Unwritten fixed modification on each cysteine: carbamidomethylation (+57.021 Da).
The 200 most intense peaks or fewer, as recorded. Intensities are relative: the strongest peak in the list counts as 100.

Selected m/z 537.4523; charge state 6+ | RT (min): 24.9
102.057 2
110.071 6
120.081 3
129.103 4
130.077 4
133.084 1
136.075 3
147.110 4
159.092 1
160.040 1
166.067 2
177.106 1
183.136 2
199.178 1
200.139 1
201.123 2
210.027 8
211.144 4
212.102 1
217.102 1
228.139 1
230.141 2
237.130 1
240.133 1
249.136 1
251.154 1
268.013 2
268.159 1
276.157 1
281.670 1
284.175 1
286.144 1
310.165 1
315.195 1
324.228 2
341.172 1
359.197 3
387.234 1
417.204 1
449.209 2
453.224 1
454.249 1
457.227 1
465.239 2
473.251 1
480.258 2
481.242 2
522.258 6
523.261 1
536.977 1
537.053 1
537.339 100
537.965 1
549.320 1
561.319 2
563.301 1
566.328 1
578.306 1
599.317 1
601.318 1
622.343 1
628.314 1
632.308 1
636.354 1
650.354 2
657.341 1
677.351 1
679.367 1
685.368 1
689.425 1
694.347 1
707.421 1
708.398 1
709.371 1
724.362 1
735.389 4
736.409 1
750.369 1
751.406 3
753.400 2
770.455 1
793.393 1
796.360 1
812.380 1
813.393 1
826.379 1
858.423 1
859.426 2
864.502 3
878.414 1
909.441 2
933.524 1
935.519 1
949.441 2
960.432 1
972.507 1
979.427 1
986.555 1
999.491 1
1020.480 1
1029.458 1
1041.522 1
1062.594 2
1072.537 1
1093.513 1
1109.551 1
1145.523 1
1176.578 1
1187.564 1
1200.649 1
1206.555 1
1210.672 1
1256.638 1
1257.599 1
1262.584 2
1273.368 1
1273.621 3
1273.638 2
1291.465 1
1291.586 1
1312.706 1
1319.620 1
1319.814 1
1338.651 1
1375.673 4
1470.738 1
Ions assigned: 147.110 y_1 +K, 276.157 y_2 +E, 561.319 y_5 +ATL, 689.425 y_6 +K, 1176.578 y_10, 1273.621 y_11 +P, 632.308 y_16^3, 753.400 y_19^3 +HLL, 359.197 b_3 +TKE, 522.258 b_4 +Y, 750.369 b_6 +LD, 129.103 y_1-H2O, 237.130 y_4-NH3^2, 628.314 y_11-H2O^2, 473.251 b_8-NH3^2, 110.071 imm H, 136.075 imm Y, 523.261 b_4 isotope
Possible identities:
1. TKEYLDIVHLLLEEHLPNEDEKATLEK | good, 90%
Modifications: none; Molecular formula: C144H231N35O48; Theoretical neutral mass: 3218.6711 Da; Precursor error: -0.3 ppm; Matched intensity: 15%; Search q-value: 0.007; Observed mass: 3218.670 Da

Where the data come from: Biological source: Bacillus thuringiensis. Digestion was done with trypsin. The experiment used TripleTOF 6600 as its mass spectrometer.